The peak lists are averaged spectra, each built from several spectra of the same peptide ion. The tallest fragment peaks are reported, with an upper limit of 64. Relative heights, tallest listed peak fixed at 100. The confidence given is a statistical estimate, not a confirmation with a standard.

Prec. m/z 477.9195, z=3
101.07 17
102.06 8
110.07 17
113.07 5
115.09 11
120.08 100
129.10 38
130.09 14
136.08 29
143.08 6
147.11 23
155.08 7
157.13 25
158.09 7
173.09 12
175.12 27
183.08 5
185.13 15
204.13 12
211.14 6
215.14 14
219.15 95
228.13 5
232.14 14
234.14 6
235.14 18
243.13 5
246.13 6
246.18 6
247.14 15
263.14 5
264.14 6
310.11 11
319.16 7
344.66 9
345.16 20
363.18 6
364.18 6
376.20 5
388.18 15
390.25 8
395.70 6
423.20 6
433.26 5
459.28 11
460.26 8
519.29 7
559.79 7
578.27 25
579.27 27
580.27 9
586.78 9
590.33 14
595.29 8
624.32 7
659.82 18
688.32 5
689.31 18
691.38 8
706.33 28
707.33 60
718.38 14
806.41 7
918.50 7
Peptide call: IAEAESLQAESRK
Match probability: 99%
Mods: none | Molecular formula: C59H102N18O23 | Protein's organism: Escherichia coli
Assignments: 147.11 = y1+; 390.25 = y3+; 519.29 = y4+; 590.33 = y5+; 718.38 = y6+; 918.50 = y8+; 559.79 = y10++; 624.32 = y11++; 185.13 = b2+; 129.10 = y1-H2O+; 130.09 = y1-NH3+; 157.13 = a2+; 101.07 = Q immonium; 102.06 = E immonium

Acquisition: Taxon: Escherichia coli. Ion dissociation was performed by HCD.